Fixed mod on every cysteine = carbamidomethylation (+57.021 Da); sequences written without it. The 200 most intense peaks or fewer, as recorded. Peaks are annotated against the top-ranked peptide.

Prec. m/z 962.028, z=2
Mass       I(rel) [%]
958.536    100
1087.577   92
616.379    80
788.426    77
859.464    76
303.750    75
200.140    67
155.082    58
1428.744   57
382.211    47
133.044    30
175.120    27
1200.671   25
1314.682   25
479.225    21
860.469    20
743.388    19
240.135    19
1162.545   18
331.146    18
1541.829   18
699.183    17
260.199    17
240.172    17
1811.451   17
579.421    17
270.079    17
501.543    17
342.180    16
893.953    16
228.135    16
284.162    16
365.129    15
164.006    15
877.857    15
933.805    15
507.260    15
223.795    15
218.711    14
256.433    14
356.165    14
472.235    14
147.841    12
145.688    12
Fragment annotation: internal-PG = 155.082; y1 = 175.120; a2 = 200.140; b2 = 228.135; internal-INN = 342.180; b4 = 382.211; y5 = 616.379; y7 = 788.426; y8 = 859.464; y8 M+1 = 860.469; y9 = 958.536; y10 = 1087.577; y11 = 1200.671; y13 = 1428.744; y14 = 1541.829
Peptide matches:
1. NLPGINNLEVAGDVQLTR, 90%
Modified residues: none; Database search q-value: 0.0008; Protein match: Galectin (LOC100058771, F6VTF3); Organism: Equus caballus; Order not shown by the fragments: N1-L2, P3-G4, G12-D13, V14-T17

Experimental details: The sample originates from Equus caballus. Label-free proteomics of horse cheek tooth dental pulp to characterise protein changes with ageing and dental disease. Teeth came from mature adult, old healthy and diseased (apical infection) horses, with old healthy teeth as age-matched controls for disease. Sample conditions: material: dental pulp of cheek tooth; extract: guanidine hydrochloride extract. Protease for the digest: trypsin. Which instrument? Q Exactive HF.